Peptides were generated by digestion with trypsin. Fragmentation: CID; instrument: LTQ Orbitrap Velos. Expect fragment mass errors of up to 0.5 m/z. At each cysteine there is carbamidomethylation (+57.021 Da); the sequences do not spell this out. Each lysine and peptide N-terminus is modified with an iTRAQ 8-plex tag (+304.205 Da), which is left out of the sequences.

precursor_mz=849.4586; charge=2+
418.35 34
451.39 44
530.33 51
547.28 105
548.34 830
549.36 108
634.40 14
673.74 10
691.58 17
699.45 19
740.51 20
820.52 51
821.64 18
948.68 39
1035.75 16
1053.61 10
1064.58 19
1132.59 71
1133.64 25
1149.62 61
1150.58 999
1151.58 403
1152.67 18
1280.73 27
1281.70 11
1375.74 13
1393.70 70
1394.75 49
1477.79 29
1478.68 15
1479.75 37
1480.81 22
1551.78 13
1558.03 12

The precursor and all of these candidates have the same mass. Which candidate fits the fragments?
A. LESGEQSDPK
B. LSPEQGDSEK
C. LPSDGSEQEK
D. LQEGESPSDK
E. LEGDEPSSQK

Answer: A
Matching the b and y ions to the spectrum gives 12 for A, 4 for B, 4 for C, 6 for D and 5 for E.

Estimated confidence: secure
Marked peaks:
- b1, 418.35
- y1, 451.39
- b2, 547.28
- y2, 548.34
- y2 13C, 549.36
- b3, 634.40
- b5, 820.52
- b5 13C, 821.64
- b6, 948.68
- b8-H2O, 1132.59
- b8, 1150.58
- y9, 1280.73
- y9 13C, 1281.70